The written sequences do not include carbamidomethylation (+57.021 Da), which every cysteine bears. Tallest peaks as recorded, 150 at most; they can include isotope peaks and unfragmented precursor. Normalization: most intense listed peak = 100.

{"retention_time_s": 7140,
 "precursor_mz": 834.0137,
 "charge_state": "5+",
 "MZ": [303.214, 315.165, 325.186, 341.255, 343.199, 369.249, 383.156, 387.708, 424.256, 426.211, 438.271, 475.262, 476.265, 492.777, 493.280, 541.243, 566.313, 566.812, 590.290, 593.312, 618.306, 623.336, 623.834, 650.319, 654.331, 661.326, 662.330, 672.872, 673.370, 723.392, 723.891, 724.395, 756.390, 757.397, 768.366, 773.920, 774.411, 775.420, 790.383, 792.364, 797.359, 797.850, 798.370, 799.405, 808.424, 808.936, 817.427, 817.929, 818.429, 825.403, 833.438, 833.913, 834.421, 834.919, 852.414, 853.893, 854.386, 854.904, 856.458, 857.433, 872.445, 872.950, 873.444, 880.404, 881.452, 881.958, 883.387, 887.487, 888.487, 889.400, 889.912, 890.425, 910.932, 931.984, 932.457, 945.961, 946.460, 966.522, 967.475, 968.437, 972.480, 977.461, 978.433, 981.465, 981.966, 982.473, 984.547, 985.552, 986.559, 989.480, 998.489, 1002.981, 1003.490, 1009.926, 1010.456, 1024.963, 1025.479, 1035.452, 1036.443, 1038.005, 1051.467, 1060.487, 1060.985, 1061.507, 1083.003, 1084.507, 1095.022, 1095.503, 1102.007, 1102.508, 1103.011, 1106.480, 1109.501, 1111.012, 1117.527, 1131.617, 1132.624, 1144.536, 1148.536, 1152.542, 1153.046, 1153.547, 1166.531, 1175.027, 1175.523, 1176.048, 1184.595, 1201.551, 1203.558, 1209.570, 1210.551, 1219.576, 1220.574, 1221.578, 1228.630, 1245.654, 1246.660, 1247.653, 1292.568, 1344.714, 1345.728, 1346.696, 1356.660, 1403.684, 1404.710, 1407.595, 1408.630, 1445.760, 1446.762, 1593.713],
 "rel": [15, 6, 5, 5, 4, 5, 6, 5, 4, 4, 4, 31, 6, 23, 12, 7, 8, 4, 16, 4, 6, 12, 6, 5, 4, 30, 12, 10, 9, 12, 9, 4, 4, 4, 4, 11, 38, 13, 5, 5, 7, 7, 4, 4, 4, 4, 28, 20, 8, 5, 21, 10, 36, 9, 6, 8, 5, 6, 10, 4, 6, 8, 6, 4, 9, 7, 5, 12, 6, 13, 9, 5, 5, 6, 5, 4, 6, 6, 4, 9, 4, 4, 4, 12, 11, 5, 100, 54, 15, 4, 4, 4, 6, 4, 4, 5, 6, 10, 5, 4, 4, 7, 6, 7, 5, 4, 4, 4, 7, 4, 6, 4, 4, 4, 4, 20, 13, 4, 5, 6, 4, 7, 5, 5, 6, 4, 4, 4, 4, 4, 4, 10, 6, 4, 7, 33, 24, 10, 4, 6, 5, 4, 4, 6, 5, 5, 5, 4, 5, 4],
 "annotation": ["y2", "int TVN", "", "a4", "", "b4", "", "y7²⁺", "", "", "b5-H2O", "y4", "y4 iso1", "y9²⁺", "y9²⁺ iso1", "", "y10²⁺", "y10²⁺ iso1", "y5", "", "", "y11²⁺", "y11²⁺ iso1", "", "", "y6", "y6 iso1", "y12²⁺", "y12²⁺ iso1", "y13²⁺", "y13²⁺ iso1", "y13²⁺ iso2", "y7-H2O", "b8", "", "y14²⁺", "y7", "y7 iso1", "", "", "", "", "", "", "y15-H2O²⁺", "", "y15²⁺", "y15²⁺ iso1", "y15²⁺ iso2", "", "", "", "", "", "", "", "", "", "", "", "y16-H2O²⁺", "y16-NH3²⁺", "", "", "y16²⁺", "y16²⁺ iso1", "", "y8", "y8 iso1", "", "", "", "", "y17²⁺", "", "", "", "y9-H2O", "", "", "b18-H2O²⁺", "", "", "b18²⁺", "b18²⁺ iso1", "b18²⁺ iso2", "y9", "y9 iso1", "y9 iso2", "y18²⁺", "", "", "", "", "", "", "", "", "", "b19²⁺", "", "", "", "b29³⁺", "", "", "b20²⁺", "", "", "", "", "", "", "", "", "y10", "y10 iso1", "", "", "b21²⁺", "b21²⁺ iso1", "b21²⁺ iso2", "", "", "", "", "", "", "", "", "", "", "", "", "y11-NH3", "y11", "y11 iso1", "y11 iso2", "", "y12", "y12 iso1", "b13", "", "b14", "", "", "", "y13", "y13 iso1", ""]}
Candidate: AIALSVDSVESHHGW[Oxidation]IQDINDTQSTTVNFPILADGDRK
Confidence: toss-up, 60%
Could also be: anything else (toss-up, 40%)
Neutral mass: 4165.032 Da

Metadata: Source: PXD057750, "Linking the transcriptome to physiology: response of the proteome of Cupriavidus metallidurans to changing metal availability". Species: Cupriavidus metallidurans CH34. Experimental condition: medium: Tris-buffered mineral salt medium with sodium gluconate. Proteins were cut into peptides with trypsin. The mass spectrometer used was Orbitrap Exploris 480, with HCD as the fragmentation method.